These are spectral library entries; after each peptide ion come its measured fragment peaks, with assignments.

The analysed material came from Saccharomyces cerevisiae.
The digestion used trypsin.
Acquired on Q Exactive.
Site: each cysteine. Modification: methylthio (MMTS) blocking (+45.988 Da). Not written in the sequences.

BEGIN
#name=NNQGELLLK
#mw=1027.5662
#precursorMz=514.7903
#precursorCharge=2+
924.506 : 296
907.482 : 116
817.406 : 58
800.484 : 221 <y7>
783.457 : 293 <y7-NH3>
782.472 : 48 <y7-H2O>
752.353 : 103 <b7-NH3>
718.340 : 63
672.425 : 920 <y6>
650.358 : 46
622.243 : 50
615.401 : 125 <y5>
605.218 : 112
597.397 : 51 <y5-H2O>
552.239 : 53
541.293 : 43
524.267 : 106
492.133 : 44
486.363 : 347 <y4>
440.741 : 197
439.156 : 63
413.240 : 235 <internal GELL>
411.186 : 58
392.234 : 109 <y7-NH3++>
391.740 : 61 <y7-H2O++>
385.241 : 47
373.279 : 340 <y3>
357.149 : 123 <b3>
340.122 : 217 <b3-NH3>
323.097 : 242
300.154 : 277 <internal GEL>
260.196 : 597 <y2>
246.118 : 59
242.186 : 45 <y2-H2O>
229.093 : 317 <b2>
227.175 : 65 <internal LL>
212.066 : 529 <b2-NH3>
211.143 : 126
201.122 : 43
201.098 : 65 <a2>
199.180 : 131 <internal LL-CO>
195.040 : 266
187.143 : 49
185.164 : 43
184.071 : 278
183.149 : 168
175.119 : 54
173.127 : 58
147.112 : 841 <y1>
136.075 : 149
132.076 : 126
130.086 : 428 <y1-NH3>
129.102 : 503 <y1-H2O>
120.081 : 197
110.071 : 131
102.055 : 64 <E immonium>
101.071 : 201 <Q immonium>
88.040 : 844
87.056 : 592 <a1>
86.097 : 999 <L/I immonium>
84.081 : 438 <K-NH3 immonium>
84.045 : 218 <E-H2O immonium>
74.060 : 56
72.081 : 367
END
Confidence: near certain

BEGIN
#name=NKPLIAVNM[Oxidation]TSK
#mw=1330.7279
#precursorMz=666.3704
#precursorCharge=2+
1089.590 : 755 <y10>
1025.594 : 557 <y10-CH4SO>
1004.465 : 157
992.535 : 44 <y9>
891.381 : 111
890.379 : 52
879.453 : 224 <y8>
837.436 : 38
815.459 : 95 <y8-CH4SO>
776.357 : 36
766.373 : 307 <y7>
740.368 : 109
702.368 : 139
700.373 : 39
695.340 : 38 <y6>
596.268 : 140 <y5>
589.291 : 52
567.290 : 36
545.293 : 37 <y10++>
532.274 : 46
494.331 : 41 <internal PLIAV>
453.244 : 41
395.264 : 36 <internal PLIA>
373.207 : 158
372.186 : 49
371.186 : 41
359.027 : 47
324.226 : 61 <internal PLI>
293.149 : 59
265.153 : 155
260.196 : 36
258.142 : 39
254.148 : 56
243.143 : 202 <b2>
242.149 : 32
240.096 : 41
234.144 : 33 <y2>
232.140 : 66
226.118 : 572 <b2-NH3>
225.133 : 130 <b2-H2O>
211.143 : 218
209.127 : 51
209.091 : 596
198.123 : 176
189.086 : 43
184.107 : 234
183.148 : 208
175.119 : 45
152.070 : 133
147.112 : 226 <y1>
136.075 : 61
130.086 : 45 <y1-NH3>
129.102 : 999 <y1-H2O>
120.080 : 37
110.071 : 110
102.054 : 34
101.071 : 114
97.478 : 57
END
Confidence: near certain